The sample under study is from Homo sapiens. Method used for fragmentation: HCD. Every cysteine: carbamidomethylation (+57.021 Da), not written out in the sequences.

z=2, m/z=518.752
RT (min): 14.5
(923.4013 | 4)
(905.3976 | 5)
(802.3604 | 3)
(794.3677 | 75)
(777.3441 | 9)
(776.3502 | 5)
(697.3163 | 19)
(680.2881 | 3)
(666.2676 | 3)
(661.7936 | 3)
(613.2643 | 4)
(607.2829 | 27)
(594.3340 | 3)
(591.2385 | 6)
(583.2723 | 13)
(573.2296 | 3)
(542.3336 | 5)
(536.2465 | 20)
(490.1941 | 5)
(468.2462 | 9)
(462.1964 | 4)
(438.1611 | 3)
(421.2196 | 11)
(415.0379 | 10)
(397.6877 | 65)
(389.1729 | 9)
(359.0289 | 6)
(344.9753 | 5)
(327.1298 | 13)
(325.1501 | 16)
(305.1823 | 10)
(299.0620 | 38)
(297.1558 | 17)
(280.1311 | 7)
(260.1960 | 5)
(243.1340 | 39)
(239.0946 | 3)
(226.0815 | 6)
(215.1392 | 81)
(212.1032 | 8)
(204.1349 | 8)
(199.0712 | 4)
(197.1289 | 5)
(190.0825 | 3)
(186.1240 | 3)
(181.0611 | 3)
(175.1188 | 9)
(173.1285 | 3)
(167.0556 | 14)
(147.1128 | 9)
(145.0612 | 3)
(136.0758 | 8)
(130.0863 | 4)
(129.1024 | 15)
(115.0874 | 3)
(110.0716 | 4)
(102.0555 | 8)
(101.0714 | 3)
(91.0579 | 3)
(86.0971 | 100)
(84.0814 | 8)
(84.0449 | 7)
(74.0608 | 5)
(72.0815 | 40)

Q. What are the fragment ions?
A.
- 147.1128: y1
- 204.1349: y2
- 305.1823: y3
- 468.2462: y4
- 583.2723: y5
- 697.3163: y6
- 794.3677: y7
- 397.6877: y7(2+)
- 243.1340: b2
- 129.1024: y1-H2O
- 130.0863: y1-NH3
- 186.1240: y2-H2O
- 680.2881: y6-NH3
- 776.3502: y7-H2O
- 777.3441: y7-NH3
- 389.1729: y7-NH3(2+)
- 905.3976: y8-H2O
- 215.1392: a2
- 212.1032: int. PN
- 327.1298: int. PND
- 490.1941: int. PNDY
- 591.2385: int. PNDYT
- 74.0608: imm(T)
- 84.0449: imm(E-H2O)
- 84.0814: imm(K-NH3)
- 86.0971: imm(L/I)
- 102.0555: imm(E)
- 136.0758: imm(Y)

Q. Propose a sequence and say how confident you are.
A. IEPNDYTGK
ID confidence: confident

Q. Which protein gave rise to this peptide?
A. Gamma-glutamylcyclotransferase (GGCT, O75223), residues 163 to 171.